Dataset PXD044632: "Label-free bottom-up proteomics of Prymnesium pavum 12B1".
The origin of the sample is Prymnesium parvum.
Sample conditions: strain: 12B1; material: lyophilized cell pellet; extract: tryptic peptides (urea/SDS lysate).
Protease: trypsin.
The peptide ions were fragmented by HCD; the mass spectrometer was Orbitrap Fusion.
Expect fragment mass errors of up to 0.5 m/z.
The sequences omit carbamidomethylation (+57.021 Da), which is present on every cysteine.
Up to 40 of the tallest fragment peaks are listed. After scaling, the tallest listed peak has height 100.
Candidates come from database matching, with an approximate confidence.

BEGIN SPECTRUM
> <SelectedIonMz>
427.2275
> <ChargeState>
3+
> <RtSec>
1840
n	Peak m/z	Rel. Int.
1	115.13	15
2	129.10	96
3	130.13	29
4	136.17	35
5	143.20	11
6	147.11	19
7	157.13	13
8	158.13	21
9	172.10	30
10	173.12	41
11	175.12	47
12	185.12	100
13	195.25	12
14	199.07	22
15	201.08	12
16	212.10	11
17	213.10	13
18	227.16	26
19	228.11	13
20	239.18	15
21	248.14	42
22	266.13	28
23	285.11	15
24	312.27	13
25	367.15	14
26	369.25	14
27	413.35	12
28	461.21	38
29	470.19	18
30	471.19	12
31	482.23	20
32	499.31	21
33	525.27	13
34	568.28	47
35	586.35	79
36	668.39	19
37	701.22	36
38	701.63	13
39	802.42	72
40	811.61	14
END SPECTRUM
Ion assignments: 157.13 is y1-H2O | 158.13 is y1-NH3 | 175.12 is y1 | 185.12 is a2 | 195.25 is b2-H2O | 213.10 is b2 | 470.19 is y8^2 | 482.23 is y4-NH3 | 499.31 is y4 | 525.27 is y10-H2O^2 | 568.28 is y5-H2O | 586.35 is y5 | 701.22 is y6 | 802.42 is y7
Peptide matches:
1) VIGAHTDSPNLR (confidence 0.99)
Formula: C54H90N18O18; Precursor mass error: -5.8 ppm; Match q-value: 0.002; Protein match: aspartyl aminopeptidase (AB1Y20_010138, A0AB34K416); Residues: 136-147; Organism: Prymnesium parvum; Stretches of unproven order: V1-I2, G3-A4, P9-L11